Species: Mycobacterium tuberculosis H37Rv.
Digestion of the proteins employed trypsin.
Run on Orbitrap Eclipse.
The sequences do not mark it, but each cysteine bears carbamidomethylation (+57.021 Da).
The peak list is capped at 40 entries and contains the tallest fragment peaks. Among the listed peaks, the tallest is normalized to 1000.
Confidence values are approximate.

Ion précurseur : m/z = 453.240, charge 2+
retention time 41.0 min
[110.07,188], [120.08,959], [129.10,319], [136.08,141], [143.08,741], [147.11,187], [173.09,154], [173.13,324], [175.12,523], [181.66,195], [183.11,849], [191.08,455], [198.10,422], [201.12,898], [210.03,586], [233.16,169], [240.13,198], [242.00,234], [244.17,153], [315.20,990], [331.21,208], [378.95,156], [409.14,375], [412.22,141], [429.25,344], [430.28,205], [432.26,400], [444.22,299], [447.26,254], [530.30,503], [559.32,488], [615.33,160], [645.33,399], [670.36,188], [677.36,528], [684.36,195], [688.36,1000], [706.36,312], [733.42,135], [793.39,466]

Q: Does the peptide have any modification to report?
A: No modification to report.

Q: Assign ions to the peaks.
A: 120.08 -> immonium F, 129.10 -> y1-H2O+, 147.11 -> y1+, 201.12 -> a2+, 315.20 -> y3+, 412.22 -> y4-NH3+, 429.25 -> y4+, 530.30 -> y5+, 677.36 -> y6+

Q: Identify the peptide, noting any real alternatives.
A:
- EVFTNPAK (prob. 0.99)

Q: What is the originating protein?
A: Conserved protein (Rv3256c, O05899), residues 202 to 209.